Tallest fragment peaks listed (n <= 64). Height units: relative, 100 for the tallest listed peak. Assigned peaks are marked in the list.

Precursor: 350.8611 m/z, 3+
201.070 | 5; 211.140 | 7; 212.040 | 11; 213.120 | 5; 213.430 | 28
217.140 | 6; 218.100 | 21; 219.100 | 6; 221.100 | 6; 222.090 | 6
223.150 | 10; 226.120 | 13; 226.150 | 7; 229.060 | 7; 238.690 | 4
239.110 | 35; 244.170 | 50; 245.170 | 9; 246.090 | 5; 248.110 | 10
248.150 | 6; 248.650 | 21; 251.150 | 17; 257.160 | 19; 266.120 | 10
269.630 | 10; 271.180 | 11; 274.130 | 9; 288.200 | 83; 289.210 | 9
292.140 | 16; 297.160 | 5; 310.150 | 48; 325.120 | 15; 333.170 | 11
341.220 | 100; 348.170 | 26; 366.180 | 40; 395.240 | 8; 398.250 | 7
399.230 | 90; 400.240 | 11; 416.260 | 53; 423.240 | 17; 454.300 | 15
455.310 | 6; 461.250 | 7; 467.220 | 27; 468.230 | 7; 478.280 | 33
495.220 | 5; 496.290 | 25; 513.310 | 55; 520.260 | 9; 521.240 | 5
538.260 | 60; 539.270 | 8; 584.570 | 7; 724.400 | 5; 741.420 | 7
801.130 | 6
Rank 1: unidentified
Measured neutral mass: 1049.561 Da

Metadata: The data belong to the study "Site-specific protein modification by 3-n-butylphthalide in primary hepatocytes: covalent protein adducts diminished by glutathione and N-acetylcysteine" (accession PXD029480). The analysed material came from Rattus norvegicus. The sample was digested using trypsin. Tandem mass spectra were obtained on Q Exactive HF-X.